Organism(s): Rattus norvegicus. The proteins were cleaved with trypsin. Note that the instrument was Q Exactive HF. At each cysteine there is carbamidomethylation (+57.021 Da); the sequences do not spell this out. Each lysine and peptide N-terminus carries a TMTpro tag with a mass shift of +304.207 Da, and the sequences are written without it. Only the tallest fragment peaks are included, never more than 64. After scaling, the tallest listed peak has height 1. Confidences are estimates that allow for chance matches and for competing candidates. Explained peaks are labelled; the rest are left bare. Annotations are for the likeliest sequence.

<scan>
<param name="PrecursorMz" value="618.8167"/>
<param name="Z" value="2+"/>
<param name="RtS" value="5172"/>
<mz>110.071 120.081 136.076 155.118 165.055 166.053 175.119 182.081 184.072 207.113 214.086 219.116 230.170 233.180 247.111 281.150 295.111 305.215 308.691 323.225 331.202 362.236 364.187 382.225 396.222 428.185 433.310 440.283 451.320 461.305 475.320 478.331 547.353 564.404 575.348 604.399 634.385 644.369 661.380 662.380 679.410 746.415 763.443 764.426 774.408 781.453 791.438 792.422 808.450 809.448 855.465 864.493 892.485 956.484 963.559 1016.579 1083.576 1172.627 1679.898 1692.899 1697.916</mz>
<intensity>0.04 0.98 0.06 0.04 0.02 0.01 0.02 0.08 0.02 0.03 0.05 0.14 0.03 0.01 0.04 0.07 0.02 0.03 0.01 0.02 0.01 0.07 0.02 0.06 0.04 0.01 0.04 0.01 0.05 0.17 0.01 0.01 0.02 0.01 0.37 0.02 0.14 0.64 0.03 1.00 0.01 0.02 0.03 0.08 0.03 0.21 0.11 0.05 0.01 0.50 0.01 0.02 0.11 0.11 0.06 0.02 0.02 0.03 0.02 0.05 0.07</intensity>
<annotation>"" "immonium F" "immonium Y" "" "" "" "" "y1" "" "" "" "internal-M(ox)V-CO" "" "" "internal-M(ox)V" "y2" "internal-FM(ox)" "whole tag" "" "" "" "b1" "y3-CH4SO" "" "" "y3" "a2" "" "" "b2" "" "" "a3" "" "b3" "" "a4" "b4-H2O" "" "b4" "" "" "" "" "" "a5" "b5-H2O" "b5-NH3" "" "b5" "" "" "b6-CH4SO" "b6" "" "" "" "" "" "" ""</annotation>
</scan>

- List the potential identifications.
  GVNSFM(ox)VY (confidence 99%)

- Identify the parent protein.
  Dihydropyrimidinase-related protein 3 (Dpysl3, Q62952), residues 160 to 167.

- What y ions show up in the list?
  y1, y2 and y3.

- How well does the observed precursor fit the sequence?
  The calculated m/z equals 618.8163; accordingly, the error equals +0.6 ppm.